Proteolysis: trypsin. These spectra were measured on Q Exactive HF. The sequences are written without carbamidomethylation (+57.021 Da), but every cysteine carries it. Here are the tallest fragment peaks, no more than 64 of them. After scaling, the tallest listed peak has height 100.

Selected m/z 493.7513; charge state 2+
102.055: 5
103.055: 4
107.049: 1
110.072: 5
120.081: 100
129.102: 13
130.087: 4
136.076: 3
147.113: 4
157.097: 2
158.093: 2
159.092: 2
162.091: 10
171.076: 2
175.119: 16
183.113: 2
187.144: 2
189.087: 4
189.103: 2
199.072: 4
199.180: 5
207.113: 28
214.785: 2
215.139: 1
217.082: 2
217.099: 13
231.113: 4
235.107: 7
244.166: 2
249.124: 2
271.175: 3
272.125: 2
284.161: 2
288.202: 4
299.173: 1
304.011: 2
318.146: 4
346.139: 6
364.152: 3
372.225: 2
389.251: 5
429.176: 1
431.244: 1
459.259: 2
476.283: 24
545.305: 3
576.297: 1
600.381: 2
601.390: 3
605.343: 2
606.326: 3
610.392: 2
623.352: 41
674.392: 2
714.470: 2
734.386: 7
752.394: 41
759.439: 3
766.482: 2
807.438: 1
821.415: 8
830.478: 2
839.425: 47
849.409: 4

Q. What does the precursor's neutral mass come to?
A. Neutral mass = 2 × (m/z − 1.00728) = 985.488 Da.

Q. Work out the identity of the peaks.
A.
y(1) +R: 175.119
y(2) +L: 288.202
y(3) +T: 389.251
y(4) +S: 476.283
y(5) +F: 623.352
y(6) +E: 752.394
y(7) +S: 839.425
b(2) +FS: 235.107
b(3) +E: 364.152
y(1)-NH3: 158.093
y(2)-NH3: 271.175
y(3)-NH3: 372.225
y(4)-NH3: 459.259
y(5)-H2O: 605.343
y(5)-NH3: 606.326
y(6)-H2O: 734.386
y(7)-H2O: 821.415
b(2)-H2O: 217.099
b(3)-H2O: 346.139
a(2): 207.113
ST-H2O internal: 171.076
TL-CO internal: 187.144
ST internal: 189.087
SE-H2O internal: 199.072
TL internal: 215.139
SE internal: 217.082
imm E: 102.055
imm F: 120.081

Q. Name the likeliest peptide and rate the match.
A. FSEFSTLR (very high)

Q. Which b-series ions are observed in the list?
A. b2 and b3.

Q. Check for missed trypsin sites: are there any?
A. It has none.

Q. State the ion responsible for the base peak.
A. m/z 120.081 is labelled imm F, which refers to the immonium ion of phenylalanine.